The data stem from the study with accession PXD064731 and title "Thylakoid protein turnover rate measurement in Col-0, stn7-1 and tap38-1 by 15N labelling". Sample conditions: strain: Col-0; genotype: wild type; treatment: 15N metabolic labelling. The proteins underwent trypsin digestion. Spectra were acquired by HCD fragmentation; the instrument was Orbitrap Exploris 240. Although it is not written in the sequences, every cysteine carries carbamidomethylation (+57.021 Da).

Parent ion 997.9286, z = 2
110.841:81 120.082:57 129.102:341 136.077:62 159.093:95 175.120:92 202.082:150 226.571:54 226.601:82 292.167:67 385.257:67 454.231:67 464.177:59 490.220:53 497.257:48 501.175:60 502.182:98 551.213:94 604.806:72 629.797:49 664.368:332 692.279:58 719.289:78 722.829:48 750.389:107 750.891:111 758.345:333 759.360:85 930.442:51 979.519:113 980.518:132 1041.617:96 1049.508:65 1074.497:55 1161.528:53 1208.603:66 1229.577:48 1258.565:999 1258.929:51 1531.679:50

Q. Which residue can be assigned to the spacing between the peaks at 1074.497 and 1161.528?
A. Spacing 87.031 -> serine (S), residue mass 87.032.

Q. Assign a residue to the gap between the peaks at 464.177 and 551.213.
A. Gap 87.036: serine (S), residue mass 87.032.

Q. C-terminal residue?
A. Arginine, i.e. R.

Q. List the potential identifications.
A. SNFDSWPSGSATPGNEEGR (firm, 99%)

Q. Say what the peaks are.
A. 1258.565 (y13), 758.345 (y7), 202.082 (b2), 159.093 (W immonium), 551.213 (b5), 175.120 (y1), 719.289 (b6-H2O), 464.177 (b4), 120.082 (F immonium), 1074.497 (y11), 490.220 (y4), 1161.528 (y12), 930.442 (y9), 1531.679 (y15), 629.797 (y13++), 722.829 (y14++)

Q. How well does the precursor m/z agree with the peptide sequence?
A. Theoretical m/z = 997.9274, thus error = +1.2 ppm.

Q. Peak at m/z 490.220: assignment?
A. m/z: 490.220 | Ion: y4 | Description: the last 4 residues (EEGR), charge 1+